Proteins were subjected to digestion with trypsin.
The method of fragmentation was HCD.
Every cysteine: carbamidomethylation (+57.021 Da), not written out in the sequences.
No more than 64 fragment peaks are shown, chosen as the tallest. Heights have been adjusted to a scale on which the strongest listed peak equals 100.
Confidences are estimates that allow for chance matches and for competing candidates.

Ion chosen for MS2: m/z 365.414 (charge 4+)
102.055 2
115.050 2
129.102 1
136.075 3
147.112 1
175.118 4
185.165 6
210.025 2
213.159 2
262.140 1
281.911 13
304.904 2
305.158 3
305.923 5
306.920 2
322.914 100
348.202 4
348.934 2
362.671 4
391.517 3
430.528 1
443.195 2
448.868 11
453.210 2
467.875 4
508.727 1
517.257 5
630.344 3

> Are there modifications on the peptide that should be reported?
Negative.

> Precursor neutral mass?
Neutral mass: 1457.627 Da; formula: (m/z − 1.00728) × 4.

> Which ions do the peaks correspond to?
y1 (175.118); y3 (453.210); y4++ (305.158); y5++ (362.671); y7++ (508.727); y8+++ (391.517); y10+++ (448.868); y11+++ (467.875); b2 (115.050); b5 (443.195); E immonium (102.055); Y immonium (136.075)

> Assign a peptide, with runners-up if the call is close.
GGGDRYEDRYDR
Probability correct: 99%

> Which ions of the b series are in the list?
b2 and b5.

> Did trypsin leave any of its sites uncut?
The peptide has 2, after R5 and R9.